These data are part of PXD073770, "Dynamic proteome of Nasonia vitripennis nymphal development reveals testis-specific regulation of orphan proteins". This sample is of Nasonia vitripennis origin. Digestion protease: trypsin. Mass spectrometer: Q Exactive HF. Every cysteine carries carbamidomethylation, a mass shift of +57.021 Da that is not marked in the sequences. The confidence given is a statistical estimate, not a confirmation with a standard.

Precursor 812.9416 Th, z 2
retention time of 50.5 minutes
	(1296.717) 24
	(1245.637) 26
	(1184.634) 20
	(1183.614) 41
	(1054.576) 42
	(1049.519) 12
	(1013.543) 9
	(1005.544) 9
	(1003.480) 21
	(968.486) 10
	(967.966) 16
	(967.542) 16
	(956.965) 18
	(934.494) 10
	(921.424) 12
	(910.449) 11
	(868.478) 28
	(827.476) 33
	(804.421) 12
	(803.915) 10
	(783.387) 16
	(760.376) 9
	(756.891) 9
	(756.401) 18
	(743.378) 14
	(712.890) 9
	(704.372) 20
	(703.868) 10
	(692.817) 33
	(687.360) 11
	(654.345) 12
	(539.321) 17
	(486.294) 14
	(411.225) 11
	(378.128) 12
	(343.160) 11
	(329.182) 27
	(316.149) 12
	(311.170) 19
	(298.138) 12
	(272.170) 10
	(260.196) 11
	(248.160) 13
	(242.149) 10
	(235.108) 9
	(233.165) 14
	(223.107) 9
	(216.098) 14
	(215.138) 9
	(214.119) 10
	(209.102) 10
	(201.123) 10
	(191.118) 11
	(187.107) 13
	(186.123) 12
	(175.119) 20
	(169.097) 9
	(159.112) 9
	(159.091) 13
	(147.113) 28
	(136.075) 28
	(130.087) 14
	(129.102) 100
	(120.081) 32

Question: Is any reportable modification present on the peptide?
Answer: No modification to report.

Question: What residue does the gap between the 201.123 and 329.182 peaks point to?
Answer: The separation is 128.059, consistent with glutamine (Q) at residue mass 128.059.

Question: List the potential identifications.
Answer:
1. LSQLESVTLDKYTK - 0.99

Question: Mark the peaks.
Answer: 129.10 is y1-H2O | 1054.58 is y9 | 1183.61 is y10 | 147.11 is y1 | 868.48 is y7 | 136.08 is Y immonium | 329.18 is b3 | 1296.72 is y11 | 704.37 is y12-NH3(2+) | 311.17 is b3-H2O | 756.40 is y13(2+) | 539.32 is y4 | 967.54 is y8 | 130.09 is y1-NH3 | 248.16 is y2 | 804.42 is p-NH3(2+) | 316.15 is int(ESV) | 298.14 is int(ESV-H2O) | 654.35 is y5 | 411.23 is y3 | 201.12 is b2 | 712.89 is y12(2+)

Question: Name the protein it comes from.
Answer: Vacuolar protein sorting-associated protein 35 (100120819, A0A7M7G6D6), residues 221 to 234.

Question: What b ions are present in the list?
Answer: b2 and b3.

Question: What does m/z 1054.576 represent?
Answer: The peak at m/z 1054.576 is y9: the last 9 residues (SVTLDKYTK), charge 1+.